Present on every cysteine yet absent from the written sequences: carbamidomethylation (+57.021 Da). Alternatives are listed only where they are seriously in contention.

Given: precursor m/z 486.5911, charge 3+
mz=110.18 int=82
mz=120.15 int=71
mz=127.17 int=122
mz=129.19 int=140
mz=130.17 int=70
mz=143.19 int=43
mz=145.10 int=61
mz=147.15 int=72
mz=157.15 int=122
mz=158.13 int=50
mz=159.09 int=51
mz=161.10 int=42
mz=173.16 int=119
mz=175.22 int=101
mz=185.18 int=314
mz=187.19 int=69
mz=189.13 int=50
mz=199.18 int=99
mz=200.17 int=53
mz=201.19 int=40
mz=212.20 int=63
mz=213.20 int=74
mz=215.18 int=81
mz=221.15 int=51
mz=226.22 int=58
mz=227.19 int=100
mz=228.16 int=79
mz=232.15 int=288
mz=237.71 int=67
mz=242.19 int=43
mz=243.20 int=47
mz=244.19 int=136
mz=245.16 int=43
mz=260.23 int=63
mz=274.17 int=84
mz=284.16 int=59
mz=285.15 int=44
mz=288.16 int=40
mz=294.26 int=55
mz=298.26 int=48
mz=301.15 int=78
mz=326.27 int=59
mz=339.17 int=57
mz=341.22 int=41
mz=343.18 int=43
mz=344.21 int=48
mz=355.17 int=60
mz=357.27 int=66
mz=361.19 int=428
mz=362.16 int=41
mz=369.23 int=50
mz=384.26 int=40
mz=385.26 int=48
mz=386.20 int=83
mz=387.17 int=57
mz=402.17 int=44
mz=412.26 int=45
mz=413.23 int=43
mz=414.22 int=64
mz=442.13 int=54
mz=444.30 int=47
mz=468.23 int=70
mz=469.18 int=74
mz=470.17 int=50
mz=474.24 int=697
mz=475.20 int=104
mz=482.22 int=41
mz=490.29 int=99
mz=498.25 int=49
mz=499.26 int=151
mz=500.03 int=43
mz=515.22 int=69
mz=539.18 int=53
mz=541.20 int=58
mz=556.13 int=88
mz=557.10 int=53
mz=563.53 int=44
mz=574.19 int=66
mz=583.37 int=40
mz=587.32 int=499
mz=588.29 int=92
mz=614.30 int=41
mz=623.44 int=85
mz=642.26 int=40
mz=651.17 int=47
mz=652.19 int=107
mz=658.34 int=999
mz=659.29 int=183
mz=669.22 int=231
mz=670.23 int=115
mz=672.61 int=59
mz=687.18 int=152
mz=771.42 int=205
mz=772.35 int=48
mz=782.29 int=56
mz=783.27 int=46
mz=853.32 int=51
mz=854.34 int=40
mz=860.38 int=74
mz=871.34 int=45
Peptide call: GN[Deamidated]TGENLLALLEGR (confidence 98%)
Modifications: deamidation on N2
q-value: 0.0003
Precursor neutral mass: 1456.751 Da
Ions assigned:
157.15: y1-H2O or b4-H2O++
173.16: b2
175.22: y1
215.18: y2-NH3
232.15: y2
274.17: b3
343.18: y3-H2O
361.19: y3
362.16: y3 isotope
386.20: y7++
442.13: b5-H2O
474.24: y4
475.20: y4 isotope
556.13: b6-H2O
574.19: b6
587.32: y5
588.29: y5 isotope
658.34: y6
659.29: y6 isotope
669.22: b7-H2O
670.23: b7-H2O isotope
687.18: b7
771.42: y7
772.35: y7 isotope
871.34: b9

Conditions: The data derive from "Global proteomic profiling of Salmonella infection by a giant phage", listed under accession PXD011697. The analysed material came from Salmonella phage SPN3US. Recorded for this sample: material: cells; medium: M9CA medium with glucose. The protein sample was treated with trypsin for digestion. Run on Orbitrap Fusion Lumos. The fragment scans are low resolution (about ±0.5 m/z).